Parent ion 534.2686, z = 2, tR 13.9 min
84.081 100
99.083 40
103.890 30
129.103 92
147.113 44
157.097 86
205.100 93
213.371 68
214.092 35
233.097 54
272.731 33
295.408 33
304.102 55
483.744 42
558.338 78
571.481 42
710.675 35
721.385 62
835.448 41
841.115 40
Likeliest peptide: TMNYGPTRK (confidence 0.99)
Modifications: none; Monoisotopic mass: 1066.5230 Da; Cleavages seen: 5 of 8; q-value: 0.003; Source protein: Large ribosomal subunit protein uL23 (rplW, A0A223V200); Protein positions: 53-61; Stretches of unproven order: G5-R8
Matched peaks: 84.081 imm K-NH3 | 129.103 y(1)-H2O+ | 147.113 y(1)+ | 205.100 a(2)+ | 233.097 b(2)+ | 483.744 y(8)++ | 558.338 y(5)+ | 721.385 y(6)+ | 835.448 y(7)+

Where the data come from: Sample source (organism): Maribacter sp. MAR_2009_72. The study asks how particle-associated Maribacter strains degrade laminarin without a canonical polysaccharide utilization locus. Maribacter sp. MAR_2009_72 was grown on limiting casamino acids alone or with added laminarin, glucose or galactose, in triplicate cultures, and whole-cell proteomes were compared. Experimental condition: strain: MAR_2009_72 (DSM 29384); material: cells; medium: HaHa_100V with 0.3 g/L casamino acids; treatment: galactose; dose: 2 g/L; time: harvest at OD600 0.25. Enzyme used for proteolysis: trypsin. Recorded with HCD fragmentation (instrument: Q Exactive HF).